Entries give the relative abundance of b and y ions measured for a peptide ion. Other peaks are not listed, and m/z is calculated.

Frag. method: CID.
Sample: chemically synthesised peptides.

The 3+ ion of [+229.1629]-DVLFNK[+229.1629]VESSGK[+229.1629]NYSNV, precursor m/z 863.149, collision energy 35
    345.197 [31] b1
    444.266 [16] b2
    549.293 [3] y8 2+
    557.350 [17] b3
    588.363 [28] b6 2+
    592.809 [3] y9 2+
    637.897 [26] b7 2+
    657.330 [2] y10 2+
    702.419 [100] b8 2+
    704.418 [19] b4
    706.865 [2] y11 2+
    745.935 [21] b9 2+
    789.451 [14] b10 2+
    817.961 [15] b11 2+
    818.461 [33] b5
    885.494 [8] y12 2+
    942.515 [15] y13 2+
    953.525 [4] y6
    996.590 [4] b12 2+
    1010.547 [13] y7
    1016.049 [26] y14 2+
    1053.612 [7] b13 2+
    1072.591 [28] y15 2+
    1097.579 [17] y8
    1122.125 [43] y16 2+
    1135.143 [2] b14 2+
    1175.719 [2] b6
    1178.659 [6] b15 2+
    1184.611 [35] y9
    1235.681 [2] b16 2+
    1274.787 [2] b7
    1313.653 [24] y10
    1403.830 [2] b8
    1412.722 [7] y11

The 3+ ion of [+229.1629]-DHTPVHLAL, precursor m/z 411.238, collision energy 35
    132.102 [24] y1
    203.139 [41] y2
    241.632 [18] b2 2+
    292.156 [100] b3 2+
    316.223 [12] y3
    325.205 [41] y6 2+
    345.197 [18] b1
    375.729 [41] y7 2+
    390.216 [59] b5 2+
    444.259 [24] y8 2+
    458.746 [100] b6 2+
    482.256 [41] b2
    515.288 [100] b7 2+
    550.806 [94] b8 2+
    583.304 [18] b3
    649.403 [76] y6

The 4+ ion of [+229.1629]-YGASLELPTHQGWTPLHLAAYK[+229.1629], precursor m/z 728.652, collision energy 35
    348.885 [1] y7 3+
    376.276 [28] y1
    393.234 [2] b1
    450.255 [2] b2
    466.282 [10] y6 2+
    476.945 [2] y10 3+
    495.952 [1] y11 3+
    521.292 [3] b3
    522.824 [2] y7 2+
    538.638 [4] y12 3+
    539.339 [50] y2
    571.350 [10] y8 2+
    584.325 [7] y13 3+
    608.324 [7] b4
    610.376 [62] y3
    618.007 [5] y14 3+
    621.874 [7] y9 2+
    649.851 [8] b10 2+
    650.358 [24] y15 3+
    681.413 [98] y4
    688.053 [70] y16 3+
    706.704 [36] b17 3+
    713.880 [29] b11 2+
    714.914 [18] y10 2+
    721.408 [2] b5
    742.391 [12] b12 2+
    743.424 [17] y11 2+
    744.399 [56] b18 3+
    768.078 [87] b19 3+
    768.762 [54] y18 3+
    791.757 [49] b20 3+
    794.497 [42] y5
    797.772 [3] y19 3+
    807.454 [12] y12 2+
    821.451 [12] y20 3+
    835.430 [19] b13 2+
    840.458 [6] y21 3+
    846.111 [15] b21 3+
    850.451 [53] b6
    875.983 [9] y13 2+
    885.954 [32] b14 2+
    926.507 [7] y14 2+
    931.556 [7] y6
    934.481 [6] b15 2+
    963.535 [28] b7
    975.033 [22] y15 2+
    991.023 [100] b16 2+
    1031.575 [2] y16 2+
    1044.640 [2] y7
    1059.552 [7] b17 2+
    1060.588 [5] b8
    1096.097 [1] y17 2+
    1116.094 [1] b18 2+
    1141.693 [3] y8
    1161.635 [4] b9
    1298.694 [4] b10

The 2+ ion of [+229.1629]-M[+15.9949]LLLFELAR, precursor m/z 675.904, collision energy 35
    244.645 [3] y4 2+
    246.156 [5] y2
    359.240 [100] y3
    377.206 [41] b1
    431.263 [3] y7 2+
    488.283 [3] y4
    490.290 [29] b2
    603.374 [47] b3
    635.351 [35] y5
    716.458 [50] b4
    748.435 [52] y6
    861.519 [50] y7
    863.526 [23] b5
    974.603 [77] y8
    992.569 [95] b6
    1105.653 [22] b7
    1176.690 [32] b8

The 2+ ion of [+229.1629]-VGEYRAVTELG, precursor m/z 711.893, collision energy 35
    329.239 [7] b1
    386.260 [3] b2
    417.737 [9] b5 2+
    453.256 [5] b6 2+
    502.790 [7] b7 2+
    515.303 [35] b3
    518.282 [2] y5
    553.314 [7] b8 2+
    589.319 [1] y6
    617.835 [100] b9 2+
    674.377 [63] b10 2+
    678.366 [4] b4
    745.420 [3] y7
    834.467 [2] b5
    905.504 [2] b6
    908.484 [38] y8
    1004.573 [3] b7
    1037.526 [2] y9
    1094.548 [20] y10
    1105.620 [2] b8
    1234.663 [3] b9

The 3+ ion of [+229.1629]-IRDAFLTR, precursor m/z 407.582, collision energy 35
    175.119 [19] y1
    195.129 [1] y3 2+
    250.181 [19] b2 2+
    268.663 [4] y4 2+
    276.167 [16] y2
    307.695 [100] b3 2+
    343.254 [18] b1
    389.251 [43] y3
    416.748 [7] b5 2+
    439.746 [2] y7 2+
    473.290 [40] b6 2+
    523.813 [40] b7 2+
    536.319 [28] y4
    607.356 [37] y5
    722.383 [7] y6
    832.488 [2] b5
    945.572 [2] b6

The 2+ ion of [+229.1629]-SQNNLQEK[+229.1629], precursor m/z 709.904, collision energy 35
    317.202 [28] b1
    373.734 [4] y4 2+
    376.276 [100] y1
    445.261 [32] b2
    487.777 [3] y6 2+
    505.318 [60] y2
    551.806 [11] y7 2+
    559.304 [84] b3
    633.377 [75] y3
    673.347 [86] b4
    746.461 [40] y4
    786.431 [57] b5
    860.504 [35] y5
    914.489 [57] b6
    974.547 [43] y6
    1043.532 [89] b7
    1102.605 [21] y7

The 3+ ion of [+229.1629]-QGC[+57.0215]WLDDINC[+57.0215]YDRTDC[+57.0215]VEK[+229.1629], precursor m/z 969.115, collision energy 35
    358.229 [6] b1
    376.276 [12] y1
    415.250 [3] b2
    505.318 [8] y2
    568.800 [47] y7 2+
    575.281 [8] b3
    604.387 [5] y3
    626.314 [2] y8 2+
    707.845 [3] y9 2+
    761.360 [11] b4
    764.417 [49] y4
    787.861 [6] y10 2+
    844.882 [6] y11 2+
    874.444 [11] b5
    879.444 [8] y5
    901.424 [100] y12 2+
    958.938 [19] y13 2+
    980.492 [8] y6
    989.471 [42] b6
    1013.951 [2] b14 2+
    1016.451 [10] y14 2+
    1071.465 [79] b15 2+
    1072.993 [21] y15 2+
    1104.498 [55] b7
    1136.593 [6] y7
    1151.480 [4] b16 2+
    1166.033 [6] y16 2+
    1201.014 [3] b17 2+
    1217.582 [8] b8
    1246.048 [5] y17 2+
    1251.620 [4] y8
    1265.535 [18] b18 2+
    1274.559 [30] y18 2+
    1331.625 [5] b9
    1491.656 [2] b10
    1654.719 [1] b11
    1769.746 [12] b12
    1801.841 [1] y12

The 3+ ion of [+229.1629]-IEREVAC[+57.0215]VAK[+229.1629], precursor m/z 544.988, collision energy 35
    314.703 [17] b3 2+
    343.254 [6] b1
    353.710 [4] y4 2+
    376.276 [38] y1
    379.224 [19] b4 2+
    428.758 [9] b5 2+
    447.313 [100] y2
    464.277 [17] b6 2+
    472.297 [17] b2
    581.334 [34] y8 2+
    593.826 [26] b8 2+
    628.398 [2] b3
    629.345 [23] b9 2+
    645.856 [17] y9 2+
    706.412 [28] y4
    777.449 [17] y5
    856.509 [2] b5
    876.517 [9] y6
    927.546 [4] b6
    1005.560 [4] y7
    1186.645 [2] b8

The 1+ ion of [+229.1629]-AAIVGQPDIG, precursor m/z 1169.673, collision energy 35
    372.244 [13] b2
    401.203 [5] y4
    485.328 [31] b3
    529.262 [3] y5
    584.397 [31] b4
    641.418 [20] b5
    685.352 [2] y7
    769.477 [100] b6
    798.436 [2] y8
    869.473 [2] y9
    981.557 [49] b8
    1094.641 [34] b9

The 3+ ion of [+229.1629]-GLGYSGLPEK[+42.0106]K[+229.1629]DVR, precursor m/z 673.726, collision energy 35
    274.187 [17] y2
    457.297 [1] b3
    458.793 [2] y5 2+
    571.840 [4] y7 2+
    620.361 [1] b4
    637.353 [6] b10 2+
    707.393 [1] b5
    764.414 [4] b6
    810.451 [1] y12 2+
    815.982 [2] b11 2+
    873.496 [100] b12 2+
    877.498 [5] b7
    923.030 [4] b13 2+
    1103.593 [2] b9
    1142.673 [2] y7